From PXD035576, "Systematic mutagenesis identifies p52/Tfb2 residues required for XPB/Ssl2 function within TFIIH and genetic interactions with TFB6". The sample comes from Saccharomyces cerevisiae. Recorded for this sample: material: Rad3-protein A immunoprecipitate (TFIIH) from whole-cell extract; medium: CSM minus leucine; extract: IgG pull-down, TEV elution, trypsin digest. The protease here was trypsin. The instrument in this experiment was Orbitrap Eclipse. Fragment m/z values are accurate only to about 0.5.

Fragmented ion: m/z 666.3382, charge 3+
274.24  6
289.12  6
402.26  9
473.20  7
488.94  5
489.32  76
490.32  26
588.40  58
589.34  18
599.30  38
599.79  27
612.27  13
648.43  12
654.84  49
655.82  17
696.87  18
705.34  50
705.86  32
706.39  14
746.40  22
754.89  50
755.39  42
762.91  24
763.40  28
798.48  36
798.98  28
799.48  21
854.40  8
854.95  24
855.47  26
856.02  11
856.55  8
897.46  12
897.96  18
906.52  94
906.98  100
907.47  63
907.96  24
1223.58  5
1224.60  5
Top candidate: QC(cam)LATLLGHNDWVSQVR, probability 0.99
PTMs: carbamidomethylation on C2
Elemental formula: C86H137N27O26S
Theoretical neutral mass: 1995.9949 Da
Error: -1.1 ppm
Share of listed intensity explained: 40%
Backbone bonds with an ion: 7 of 16
Precursor neutral mass: 1995.993 Da
Peptide ends: one end was not made by the enzyme
Fragment matches:
y(2): 274.24
b(2): 289.12
y(3) or b(3): 402.26
b(4): 473.20
b(9)-H2O²⁺: 488.94
y(4): 489.32
y(4) iso1: 490.32
y(5): 588.40
y(5) iso1: 589.34
y(10)²⁺: 599.30
b(11)²⁺: 612.27
b(12)²⁺: 705.34
b(13)²⁺: 754.89
y(13)²⁺: 762.91
y(14)²⁺ or b(14)²⁺: 798.48
y(15)²⁺: 854.95
b(11): 1223.58